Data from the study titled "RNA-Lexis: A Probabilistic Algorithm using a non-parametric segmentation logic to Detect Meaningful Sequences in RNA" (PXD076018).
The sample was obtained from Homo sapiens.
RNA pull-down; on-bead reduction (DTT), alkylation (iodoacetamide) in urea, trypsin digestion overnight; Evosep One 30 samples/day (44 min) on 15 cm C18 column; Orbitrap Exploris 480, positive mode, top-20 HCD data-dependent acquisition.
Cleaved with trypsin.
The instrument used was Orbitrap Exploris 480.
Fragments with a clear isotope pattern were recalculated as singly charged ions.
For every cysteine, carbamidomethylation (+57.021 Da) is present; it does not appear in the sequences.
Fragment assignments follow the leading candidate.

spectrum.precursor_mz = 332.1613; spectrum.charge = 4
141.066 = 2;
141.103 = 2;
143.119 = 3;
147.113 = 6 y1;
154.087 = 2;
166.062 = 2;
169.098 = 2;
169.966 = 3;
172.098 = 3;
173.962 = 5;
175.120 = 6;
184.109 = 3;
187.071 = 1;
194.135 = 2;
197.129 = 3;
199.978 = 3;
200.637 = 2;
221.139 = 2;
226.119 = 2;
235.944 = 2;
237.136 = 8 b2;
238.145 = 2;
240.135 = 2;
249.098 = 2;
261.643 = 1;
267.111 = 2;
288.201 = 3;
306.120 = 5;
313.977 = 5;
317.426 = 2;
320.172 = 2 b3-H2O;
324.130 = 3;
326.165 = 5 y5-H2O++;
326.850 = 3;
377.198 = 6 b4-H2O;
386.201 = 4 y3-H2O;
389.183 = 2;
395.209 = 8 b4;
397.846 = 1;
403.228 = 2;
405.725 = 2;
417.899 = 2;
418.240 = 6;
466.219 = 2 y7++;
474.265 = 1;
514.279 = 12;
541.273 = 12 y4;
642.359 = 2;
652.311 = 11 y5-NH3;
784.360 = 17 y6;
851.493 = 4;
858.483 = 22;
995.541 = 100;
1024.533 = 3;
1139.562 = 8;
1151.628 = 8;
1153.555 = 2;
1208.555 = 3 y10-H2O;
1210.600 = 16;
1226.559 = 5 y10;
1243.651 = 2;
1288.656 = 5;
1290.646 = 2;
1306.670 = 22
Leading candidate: VHTGFDQHEQK (99%)
Mods: none
Elemental formula: C57H84N18O19
Calculated mass: 1324.6160 Da
Intensity explained: 22%
Bond coverage: 6 of 10
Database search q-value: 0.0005
Source protein: Serine/threonine-protein kinase PAK 4 (PAK4, O96013)
Position in protein: 21-31
Protein's organism: Homo sapiens
Precursor neutral mass: 1324.616 Da
Order not shown by the fragments: T3-G4, D6-Q7, H8-Q10